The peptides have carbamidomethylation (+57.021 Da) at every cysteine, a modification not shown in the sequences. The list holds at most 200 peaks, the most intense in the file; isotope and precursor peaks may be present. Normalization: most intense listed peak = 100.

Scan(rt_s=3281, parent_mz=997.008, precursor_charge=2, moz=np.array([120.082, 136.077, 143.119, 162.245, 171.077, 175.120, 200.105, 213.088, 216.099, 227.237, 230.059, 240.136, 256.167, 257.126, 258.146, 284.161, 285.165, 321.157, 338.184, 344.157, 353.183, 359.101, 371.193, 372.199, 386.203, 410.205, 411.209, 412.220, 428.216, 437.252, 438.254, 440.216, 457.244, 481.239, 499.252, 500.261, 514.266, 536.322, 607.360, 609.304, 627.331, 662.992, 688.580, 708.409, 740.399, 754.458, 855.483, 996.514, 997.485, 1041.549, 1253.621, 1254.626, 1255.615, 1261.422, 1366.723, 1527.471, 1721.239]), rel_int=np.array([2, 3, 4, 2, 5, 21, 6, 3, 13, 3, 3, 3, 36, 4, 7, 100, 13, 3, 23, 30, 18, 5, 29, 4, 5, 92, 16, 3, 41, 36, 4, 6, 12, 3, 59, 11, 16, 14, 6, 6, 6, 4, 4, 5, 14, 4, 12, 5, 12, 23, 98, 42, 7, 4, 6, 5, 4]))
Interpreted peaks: 284.161 = b3+, 1253.621 = y11+, 410.205 = b5-H2O+, 499.252 = b6+, 1254.626 = y11+ M+1, 428.216 = b5+, 256.167 = a3+, 437.252 = y3+, 344.157 = int SGAQ, 371.193 = b4+, 1041.549 = y9+, 338.184 = y2+, 175.120 = y1+, 353.183 = b4-H2O+, 411.209 = b5-H2O+ M+1, 740.399 = b8+, 536.322 = y4+, 285.165 = b3+ M+1, 216.099 = int SGA, 855.483 = y7+, 258.146 = int GLS, 1366.723 = y12+, 607.360 = y5+, 609.304 = b7-H2O+, 200.105 = int AQ, 171.077 = b2+, 708.409 = y6+, 372.199 = b4+ M+1, 257.126 = int GAQ, 438.254 = y3+ M+1, 240.136 = int GLS-H2O, 321.157 = y2-NH3+, 481.239 = b6-H2O+, 136.077 = immonium Y, 213.088 = int PD, 120.082 = immonium F
Peptide: (ac)-AGLSGAQIPDGEFTAVVYR
ID confidence: 99%
Chemical formula: C89H137N23O29; Protein match: Intraflagellar transport protein 70B (IFT70B, Q8N4P2); Protein positions: 2-20; Residues whose order the peaks leave open: A1-G2, P9-D10, G11-E12

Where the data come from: Sample organism: Homo sapiens. Enzyme: trypsin. How were the ions fragmented? By HCD.